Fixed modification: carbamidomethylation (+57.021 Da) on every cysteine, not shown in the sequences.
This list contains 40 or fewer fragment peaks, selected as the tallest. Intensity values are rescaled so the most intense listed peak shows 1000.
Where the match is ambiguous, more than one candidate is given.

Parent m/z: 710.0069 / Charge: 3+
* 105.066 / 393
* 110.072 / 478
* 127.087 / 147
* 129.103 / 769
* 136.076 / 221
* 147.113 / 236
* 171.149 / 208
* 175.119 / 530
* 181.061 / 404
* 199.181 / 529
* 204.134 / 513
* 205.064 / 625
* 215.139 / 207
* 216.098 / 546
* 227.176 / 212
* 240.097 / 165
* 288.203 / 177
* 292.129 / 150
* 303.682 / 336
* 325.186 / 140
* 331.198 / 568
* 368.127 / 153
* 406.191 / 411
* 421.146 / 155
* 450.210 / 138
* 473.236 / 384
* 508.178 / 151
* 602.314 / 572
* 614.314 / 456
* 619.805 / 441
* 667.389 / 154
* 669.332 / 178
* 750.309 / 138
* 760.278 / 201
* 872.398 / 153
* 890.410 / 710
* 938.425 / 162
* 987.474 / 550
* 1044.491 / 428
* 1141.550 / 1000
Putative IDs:
#1 SQPNHTPAGPPGPSSNPVSN(+0.98)GK (strong)
Mods: deamidation on N20
Elemental formula: C89H138N28O33
Monoisotopic mass: 2126.9981 Da
Precursor mass error: +0.4 ppm
Matched intensity: 49%
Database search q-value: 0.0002
Taxon: Homo sapiens
Neutral mass: 2126.999 Da
Residues the ladder does not order: S1-Q2, P3-G9, S14-N16, P17-V18, S19-N20
What each peak is: y1 +K (147.113) | y2 +G (204.134) | y4 +SN(+0.98) (406.191) | y6 +PV (602.314) | y11 (1044.491) | b2 +SQ (216.098) | b9 (890.410) | b10 +P (987.474) | b12 +PG (1141.550) | b13^2 +P (619.805) | y1-18 (129.103) | b9-18 (872.398) | int PNHT (450.210) | immonium H (110.072)

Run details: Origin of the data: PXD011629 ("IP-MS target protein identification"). Digestion enzyme: trypsin. Ions fragmented via HCD.